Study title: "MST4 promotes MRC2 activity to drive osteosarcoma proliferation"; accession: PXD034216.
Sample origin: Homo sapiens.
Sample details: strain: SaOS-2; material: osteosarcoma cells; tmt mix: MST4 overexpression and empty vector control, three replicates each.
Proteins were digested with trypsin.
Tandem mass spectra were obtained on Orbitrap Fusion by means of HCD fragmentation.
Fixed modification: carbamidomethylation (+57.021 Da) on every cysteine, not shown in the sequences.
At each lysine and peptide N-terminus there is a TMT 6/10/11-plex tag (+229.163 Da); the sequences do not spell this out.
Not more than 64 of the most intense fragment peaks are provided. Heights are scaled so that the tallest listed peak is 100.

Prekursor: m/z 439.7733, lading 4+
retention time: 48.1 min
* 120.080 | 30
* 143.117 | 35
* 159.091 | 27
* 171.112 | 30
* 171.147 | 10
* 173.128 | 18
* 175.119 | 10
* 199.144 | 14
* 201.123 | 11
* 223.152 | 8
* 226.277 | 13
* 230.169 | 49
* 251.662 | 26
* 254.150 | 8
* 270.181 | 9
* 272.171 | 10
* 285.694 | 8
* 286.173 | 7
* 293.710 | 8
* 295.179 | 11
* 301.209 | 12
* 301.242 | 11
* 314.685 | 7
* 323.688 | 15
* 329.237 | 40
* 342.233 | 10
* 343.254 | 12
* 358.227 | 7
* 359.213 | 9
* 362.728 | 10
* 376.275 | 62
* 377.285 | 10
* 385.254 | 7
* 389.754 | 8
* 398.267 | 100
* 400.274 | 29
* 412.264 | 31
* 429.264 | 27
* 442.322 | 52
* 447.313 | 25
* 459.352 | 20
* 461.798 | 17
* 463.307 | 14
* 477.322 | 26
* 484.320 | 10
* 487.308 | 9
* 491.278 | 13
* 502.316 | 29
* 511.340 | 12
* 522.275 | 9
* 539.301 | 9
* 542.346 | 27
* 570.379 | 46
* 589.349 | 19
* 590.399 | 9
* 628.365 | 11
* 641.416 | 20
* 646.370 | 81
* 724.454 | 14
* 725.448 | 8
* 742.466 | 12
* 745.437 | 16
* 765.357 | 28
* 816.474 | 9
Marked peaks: 646.370 -> y5 | 376.275 -> y1 | 442.322 -> b2 | 230.169 -> cleaved tag | 570.379 -> b3 | 329.237 -> b1 | 502.316 -> y3 | 251.662 -> y3(2+) | 641.416 -> b4 | 589.349 -> y4 | 745.437 -> y6 | 323.688 -> y5(2+) | 724.454 -> b5-18 | 742.466 -> b5 | 628.365 -> y5-18 | 301.242 -> a1 | 295.179 -> y4(2+) | 270.181 -> internal-VVA | 816.474 -> y7 | 223.152 -> y2(2+) | 286.173 -> y4-18(2+) | 314.685 -> y5-18(2+)
Ranked matches:
1. VLQATVVAVGSGS(-18.01)K: 70%
2. VLQATVVAVGS(-18.01)GSK: 10%
Precursor neutral mass: 1755.064 Da